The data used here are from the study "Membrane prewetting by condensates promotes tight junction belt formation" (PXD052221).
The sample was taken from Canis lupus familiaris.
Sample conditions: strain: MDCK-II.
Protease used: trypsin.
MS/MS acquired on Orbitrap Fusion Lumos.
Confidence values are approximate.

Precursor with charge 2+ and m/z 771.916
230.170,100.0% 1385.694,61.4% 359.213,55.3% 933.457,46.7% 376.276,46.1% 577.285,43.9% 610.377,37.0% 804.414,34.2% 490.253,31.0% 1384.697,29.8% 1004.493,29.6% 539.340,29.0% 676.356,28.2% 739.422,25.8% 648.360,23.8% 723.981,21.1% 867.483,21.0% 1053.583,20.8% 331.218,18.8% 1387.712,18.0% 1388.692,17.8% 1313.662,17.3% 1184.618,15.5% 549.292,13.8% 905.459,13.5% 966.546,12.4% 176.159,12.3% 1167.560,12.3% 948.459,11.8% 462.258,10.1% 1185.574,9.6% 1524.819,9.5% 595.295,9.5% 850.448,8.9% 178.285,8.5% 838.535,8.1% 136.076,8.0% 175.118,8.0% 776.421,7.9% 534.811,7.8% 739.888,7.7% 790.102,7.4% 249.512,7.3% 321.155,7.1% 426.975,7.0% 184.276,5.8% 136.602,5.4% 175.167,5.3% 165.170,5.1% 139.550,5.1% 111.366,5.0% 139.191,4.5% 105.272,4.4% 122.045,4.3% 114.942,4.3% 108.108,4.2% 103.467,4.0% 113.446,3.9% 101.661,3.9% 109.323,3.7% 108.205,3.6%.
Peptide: [TMT6plex]-EMSVQEAYK[TMT6plex]
Confidence: 0.99
Modified residues: a TMT 6/10/11-plex tag on the N-terminus and a TMT 6/10/11-plex tag on K9 | Calculated mass: 1541.8165 Da | Bond coverage: 8 of 8 | Measured neutral mass: 1541.817 Da
Peak identities:
imm(Y): 136.076
cleaved tag: 230.170
a1: 331.218
b1: 359.213
y1: 376.276
a2: 462.258
b2: 490.253
y2: 539.340
a3: 549.292
b3: 577.285
y3: 610.377
a4: 648.360
b4: 676.356
y4: 739.422
a5: 776.421
b5: 804.414
y5-NH3: 850.448
y5: 867.483
a6: 905.459
b6: 933.457
y6: 966.546
b7: 1004.493
y7: 1053.583
b8: 1167.560
y8: 1184.618